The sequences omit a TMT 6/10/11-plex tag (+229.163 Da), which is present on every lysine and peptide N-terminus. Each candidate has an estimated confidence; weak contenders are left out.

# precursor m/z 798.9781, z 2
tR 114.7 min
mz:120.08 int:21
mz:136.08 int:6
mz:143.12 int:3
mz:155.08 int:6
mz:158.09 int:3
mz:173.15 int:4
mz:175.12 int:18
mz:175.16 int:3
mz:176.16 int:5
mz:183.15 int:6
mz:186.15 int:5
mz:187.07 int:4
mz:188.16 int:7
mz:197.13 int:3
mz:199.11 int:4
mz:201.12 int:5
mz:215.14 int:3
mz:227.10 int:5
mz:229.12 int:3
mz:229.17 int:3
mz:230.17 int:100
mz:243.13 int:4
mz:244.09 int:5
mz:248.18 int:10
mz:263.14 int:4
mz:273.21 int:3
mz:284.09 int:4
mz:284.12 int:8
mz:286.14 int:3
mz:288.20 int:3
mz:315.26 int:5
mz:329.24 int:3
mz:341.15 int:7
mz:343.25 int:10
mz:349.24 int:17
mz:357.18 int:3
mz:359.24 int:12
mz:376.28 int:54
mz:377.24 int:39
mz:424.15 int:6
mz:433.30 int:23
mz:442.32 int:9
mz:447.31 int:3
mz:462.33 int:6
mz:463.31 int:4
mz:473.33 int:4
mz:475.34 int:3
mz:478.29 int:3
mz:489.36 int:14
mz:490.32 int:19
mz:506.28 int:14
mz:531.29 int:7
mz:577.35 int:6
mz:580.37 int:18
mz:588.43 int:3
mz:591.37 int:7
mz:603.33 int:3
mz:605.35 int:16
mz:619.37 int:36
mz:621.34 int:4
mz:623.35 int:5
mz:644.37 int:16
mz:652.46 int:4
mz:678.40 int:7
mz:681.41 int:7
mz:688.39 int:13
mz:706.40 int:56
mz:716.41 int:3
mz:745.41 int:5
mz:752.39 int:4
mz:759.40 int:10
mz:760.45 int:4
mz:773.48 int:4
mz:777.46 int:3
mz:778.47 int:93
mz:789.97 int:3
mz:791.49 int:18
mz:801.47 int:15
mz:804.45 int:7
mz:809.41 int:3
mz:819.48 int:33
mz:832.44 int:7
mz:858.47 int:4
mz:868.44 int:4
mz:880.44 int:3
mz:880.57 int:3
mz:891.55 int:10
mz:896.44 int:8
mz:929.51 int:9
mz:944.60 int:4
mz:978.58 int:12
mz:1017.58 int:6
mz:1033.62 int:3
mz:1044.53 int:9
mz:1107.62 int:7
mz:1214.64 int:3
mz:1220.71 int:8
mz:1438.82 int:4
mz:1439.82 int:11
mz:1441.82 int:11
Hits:
* FLESLPTFGK (prob. 99%)
Precursor error: +5.5 ppm
Intensity explained: 61%
Protein: Presequence protease, mitochondrial (CG3107, Q9V9E3)
Residues: 823-832
Organism: Drosophila melanogaster
Fragment matches: 230.17 intact tag, 778.47 y5, 706.40 b4, 376.28 y1, 377.24 b1, 619.37 b3, 819.48 b5, 433.30 y2, 120.08 immonium F, 490.32 b2, 580.37 y3, 791.49 a5, 349.24 a1, 801.47 b5-H2O, 688.39 b4-H2O, 978.58 y7, 891.55 y6, 1220.71 y9, 1107.62 y8, 678.40 a4, 591.37 a3, 681.41 y4, 462.33 a2, 1017.58 b7, 201.12 int SL, 199.11 int PT, 243.13 int LE, 760.45 y5-H2O, 789.97 parent-H2O²⁺, 215.14 int LE-CO

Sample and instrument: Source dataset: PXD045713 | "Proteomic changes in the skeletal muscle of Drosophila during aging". The sample was taken from Drosophila melanogaster. Conditions of this sample: run type: fraction series; strain: w1118; material: thorax (skeletal muscle), male; mixed conditions: age 1 week and 8 weeks; fraction: 14. Protease used: trypsin. Fragmentation by HCD; spectra measured on Orbitrap Fusion.